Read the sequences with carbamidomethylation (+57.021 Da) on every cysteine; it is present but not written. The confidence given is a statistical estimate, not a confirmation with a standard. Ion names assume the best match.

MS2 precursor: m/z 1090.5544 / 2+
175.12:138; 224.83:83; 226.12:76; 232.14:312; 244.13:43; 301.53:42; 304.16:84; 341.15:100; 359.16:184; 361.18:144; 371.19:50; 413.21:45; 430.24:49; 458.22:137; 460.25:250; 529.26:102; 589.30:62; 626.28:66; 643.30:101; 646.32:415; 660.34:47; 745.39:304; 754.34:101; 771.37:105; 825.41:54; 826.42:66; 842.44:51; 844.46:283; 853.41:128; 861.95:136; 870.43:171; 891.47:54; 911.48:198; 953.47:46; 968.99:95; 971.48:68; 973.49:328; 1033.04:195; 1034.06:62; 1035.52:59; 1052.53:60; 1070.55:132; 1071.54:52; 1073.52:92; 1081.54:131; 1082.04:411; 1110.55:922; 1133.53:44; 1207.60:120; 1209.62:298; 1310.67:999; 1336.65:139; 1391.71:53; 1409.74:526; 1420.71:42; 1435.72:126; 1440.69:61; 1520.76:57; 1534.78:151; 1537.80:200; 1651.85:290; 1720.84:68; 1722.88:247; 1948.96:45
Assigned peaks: y1 175.12 | y2 232.14 | y3 361.18 | y4 460.25 | y5 589.30 | y6 646.32 | y7 745.39 | y8 844.46 | y9 973.49 | y10 1110.55 | y11 1209.62 | y12 1310.67 | y13 1409.74 | y14 1537.80 | y15 1651.85 | y15++ 826.42 | y16 1722.88 | y16++ 861.95 | y17++ 911.48 | y18++ 968.99 | y19++ 1033.04 | b2 244.13 | b3 359.16 | b4 458.22 | b5 529.26 | b6 643.30 | b7 771.37 | b8 870.43 | b9 971.48 | b10 1070.55 | b11 1207.60 | b12 1336.65 | b13 1435.72 | b14 1534.78 | b16 1720.84 | b18 1948.96 | y14-NH3 1520.76 | b2-H2O 226.12 | b3-H2O 341.15 | b6-NH3 626.28 | b7-NH3 754.34 | b8-NH3 853.41 | b9-H2O 953.47 | b10-H2O 1052.53 | a8 842.44 | p-H2O++ 1081.54 | p-NH3++ 1082.04 | int VANQ 413.21
Candidate: DKDVANQVTVHEVVGEVEGR, probability 0.99
Formula: C91H150N28O34; Calculated mass: 2179.0869 Da; Precursor mass error: +3.4 ppm; Bond coverage: 19 of 19; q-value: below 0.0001; Source protein: Ribose-phosphate pyrophosphokinase (prs, A0ABY6I6D7); Location: 204-223; Observed mass: 2179.094 Da; Order not shown by the fragments: none

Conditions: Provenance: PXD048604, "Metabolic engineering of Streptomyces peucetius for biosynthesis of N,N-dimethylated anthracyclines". The sample derives from Streptomyces peucetius subsp. caesius. Proteolysis: trypsin. The instrument was Q Exactive HF, and the fragmentation method was HCD.